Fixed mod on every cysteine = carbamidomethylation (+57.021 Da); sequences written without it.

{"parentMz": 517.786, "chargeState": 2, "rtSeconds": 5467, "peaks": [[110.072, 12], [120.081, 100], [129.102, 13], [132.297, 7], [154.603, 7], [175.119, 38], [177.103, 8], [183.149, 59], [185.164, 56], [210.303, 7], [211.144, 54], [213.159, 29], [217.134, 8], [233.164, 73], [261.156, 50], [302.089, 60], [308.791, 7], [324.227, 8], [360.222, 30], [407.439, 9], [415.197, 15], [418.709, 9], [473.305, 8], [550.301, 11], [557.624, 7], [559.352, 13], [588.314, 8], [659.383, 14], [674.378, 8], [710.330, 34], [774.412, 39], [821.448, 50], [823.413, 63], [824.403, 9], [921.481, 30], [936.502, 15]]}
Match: LFDWLVNK 0.65; LFDWIVNK 0.35
Identified fragments, assuming the first:
- F immonium, 120.08
- y1-H2O, 129.10
- a2, 233.16
- b2, 261.16
- y3, 360.22
- int. DWL, 415.20
- y4, 473.31
- y5, 659.38
- b6, 774.41
- y7, 921.48

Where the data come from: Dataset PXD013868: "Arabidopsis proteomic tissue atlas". Sample organism: Arabidopsis thaliana. The sample: strain: Columbia-0; genotype: wild type. Digestion enzyme: trypsin. Recorded with HCD fragmentation (instrument: Q Exactive HF).